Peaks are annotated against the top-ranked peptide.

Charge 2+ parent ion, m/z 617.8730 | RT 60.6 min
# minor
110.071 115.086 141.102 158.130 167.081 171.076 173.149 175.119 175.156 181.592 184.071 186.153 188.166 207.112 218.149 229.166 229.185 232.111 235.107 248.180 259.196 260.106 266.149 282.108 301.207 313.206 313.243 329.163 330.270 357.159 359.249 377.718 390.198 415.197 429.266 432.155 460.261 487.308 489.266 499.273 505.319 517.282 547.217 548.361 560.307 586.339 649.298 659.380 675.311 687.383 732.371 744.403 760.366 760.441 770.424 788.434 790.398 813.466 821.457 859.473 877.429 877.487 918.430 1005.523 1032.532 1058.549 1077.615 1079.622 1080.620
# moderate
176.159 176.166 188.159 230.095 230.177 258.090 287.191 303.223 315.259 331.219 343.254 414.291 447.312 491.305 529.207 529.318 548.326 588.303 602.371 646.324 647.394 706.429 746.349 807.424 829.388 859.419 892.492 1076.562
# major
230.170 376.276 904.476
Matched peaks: 230.170 [cleaved tag], 315.259 [a1], 343.254 [b1], 359.249 [y1-NH3], 376.276 [y1], 414.291 [b2], 447.312 [y2], 529.318 [b3], 548.361 [y3], 586.339 [b4], 687.383 [b5], 706.429 [y5], 760.441 [a6], 770.424 [b6-H2O], 788.434 [b6], 821.457 [y6], 859.473 [b7], 892.492 [y7]
Assignment: [+229.1629]-IADGTTAK[+229.1629]
Confidence: 99%
Modified residues: a TMT 6/10/11-plex tag on the N-terminus and a TMT 6/10/11-plex tag on K8
Calculated mass: 1233.7334 Da
Bonds covered: 7 of 7
Order not fixed by the main ion series: none

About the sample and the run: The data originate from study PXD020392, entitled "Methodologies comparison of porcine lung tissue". The biological material was derived from Sus scrofa domesticus. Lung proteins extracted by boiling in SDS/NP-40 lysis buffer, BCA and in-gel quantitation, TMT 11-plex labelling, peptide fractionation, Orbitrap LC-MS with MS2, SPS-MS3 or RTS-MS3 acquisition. Conditions of this sample: material: lung tissue; tmt mix: control and hydrogen sulfide inhalation lung samples; fraction: fraction 4. Proteolysis: trypsin. Instrument: Orbitrap Fusion Lumos (fragmentation by HCD).